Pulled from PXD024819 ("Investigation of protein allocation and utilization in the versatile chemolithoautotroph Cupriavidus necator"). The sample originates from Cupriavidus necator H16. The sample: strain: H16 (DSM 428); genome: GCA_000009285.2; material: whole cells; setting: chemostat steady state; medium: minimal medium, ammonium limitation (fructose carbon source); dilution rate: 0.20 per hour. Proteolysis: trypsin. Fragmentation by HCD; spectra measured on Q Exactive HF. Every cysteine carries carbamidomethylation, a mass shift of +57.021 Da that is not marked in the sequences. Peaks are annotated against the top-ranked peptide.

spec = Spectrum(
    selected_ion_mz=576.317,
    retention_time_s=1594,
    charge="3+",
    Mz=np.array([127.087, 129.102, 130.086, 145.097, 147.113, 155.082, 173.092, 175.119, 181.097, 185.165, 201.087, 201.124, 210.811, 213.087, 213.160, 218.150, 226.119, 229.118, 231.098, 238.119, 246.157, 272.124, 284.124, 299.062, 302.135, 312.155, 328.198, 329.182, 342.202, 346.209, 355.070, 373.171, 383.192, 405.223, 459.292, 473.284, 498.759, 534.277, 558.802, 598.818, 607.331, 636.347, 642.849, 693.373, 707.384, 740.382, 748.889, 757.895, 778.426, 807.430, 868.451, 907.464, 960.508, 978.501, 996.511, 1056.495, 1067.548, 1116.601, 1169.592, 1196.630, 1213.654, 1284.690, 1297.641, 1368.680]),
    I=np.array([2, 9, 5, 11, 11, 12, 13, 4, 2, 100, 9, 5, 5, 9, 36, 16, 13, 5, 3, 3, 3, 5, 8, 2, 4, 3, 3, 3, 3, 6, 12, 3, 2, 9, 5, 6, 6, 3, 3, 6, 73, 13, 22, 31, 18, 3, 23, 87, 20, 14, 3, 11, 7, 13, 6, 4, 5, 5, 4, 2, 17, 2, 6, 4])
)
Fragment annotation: 147.113 [y1 +K] | 218.150 [y2 +A] | 346.209 [y3 +Q] | 459.292 [y4 +I] | 960.508 [y8] | 1116.601 [y10 +GV] | 558.802 [y10++] | 1213.654 [y11 +P] | 607.331 [y11++] | 1284.690 [y12 +A] | 642.849 [y12++] | 693.373 [y13++ +T] | 757.895 [y14++ +E] | 807.430 [y15++ +V] | 213.160 [b2 +LV] | 342.202 [b3 +E] | 129.102 [y1-H2O] | 130.086 [y1-NH3] | 201.124 [y2-NH3] | 328.198 [y3-H2O] | 329.182 [y3-NH3] | 1196.630 [y11-NH3] | 598.818 [y11-NH3++] | 748.889 [y14-H2O++] | 185.165 [a2] | 127.087 [int(PG-CO)] | 155.082 [int(PG)] | 213.087 [int(ET-H2O)] | 226.119 [int(APG)] | 229.118 [int(VE)] | 231.098 [int(ET)] | 284.124 [int(ETA-H2O)] | 302.135 [int(ETA)]
Best match: LVETAPGVSREEIQAK (almost certain, 99%)
PTMs: none; Elemental formula: C74H127N21O26; Intensity explained: 72%; Species: Cupriavidus necator; Observed mass: 1725.929 Da
Likely interfering peptide: ATAEAAYNIAR, charge 2, m/z 575.80; its peaks: 173.092 [b2] | 175.119 [y1] | 246.157 [y2] | 373.171 [b4] | 473.284 [y4] | 636.347 [y5] | 707.384 [y6] | 778.426 [y7] | 907.464 [y8] | 978.501 [y9]